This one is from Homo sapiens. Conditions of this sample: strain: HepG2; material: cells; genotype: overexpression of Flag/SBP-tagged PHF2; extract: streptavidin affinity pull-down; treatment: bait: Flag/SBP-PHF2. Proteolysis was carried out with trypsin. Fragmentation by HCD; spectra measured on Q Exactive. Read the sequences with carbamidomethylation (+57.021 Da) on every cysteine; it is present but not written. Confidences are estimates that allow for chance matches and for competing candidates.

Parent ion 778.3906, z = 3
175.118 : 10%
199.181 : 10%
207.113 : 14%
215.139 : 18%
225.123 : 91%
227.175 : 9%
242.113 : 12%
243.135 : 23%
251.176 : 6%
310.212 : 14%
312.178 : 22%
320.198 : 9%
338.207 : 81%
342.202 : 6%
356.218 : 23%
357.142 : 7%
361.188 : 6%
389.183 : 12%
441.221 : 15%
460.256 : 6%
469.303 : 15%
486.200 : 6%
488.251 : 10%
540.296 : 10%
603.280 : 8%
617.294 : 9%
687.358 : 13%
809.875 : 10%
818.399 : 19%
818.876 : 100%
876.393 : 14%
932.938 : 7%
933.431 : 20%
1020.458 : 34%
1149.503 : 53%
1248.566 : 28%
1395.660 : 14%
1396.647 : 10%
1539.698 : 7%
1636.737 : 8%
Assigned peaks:
mz,ion
175.118,y1
312.178,y2
441.221,y3
540.296,y4
687.358,y5
818.399,y6
933.431,y7
1020.458,y8
1149.503,y9
1248.566,y10
1539.698,y13
1636.737,y14
818.876,y14^2+
876.393,y15^2+
932.938,y16^2+
243.135,b2
356.218,b3
469.303,b4
809.875,y14-H2O^2+
225.123,b2-H2O
338.207,b3-H2O
215.139,a2
199.181,int. LL-CO
227.175,int. LL
242.113,int. PGS
342.202,int. LLD
357.142,int. DPGS
389.183,int. PGSF
488.251,int. PGSFV
617.294,int. PGSFVE
Sequence: (ac)-ISLLLDPGSFVESDMFVEHR [90%]
Molecular formula: C105H161N25O33S
Precursor mass error: +3.9 ppm
Share of listed intensity explained: 88%
Cleavages seen: 16 of 19
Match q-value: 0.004
Source protein: Propionyl-CoA carboxylase beta chain, mitochondrial (PCCB, P05166)
Observed mass: 2332.150 Da
Order not fixed by the main ion series: I1-S2, G8-F10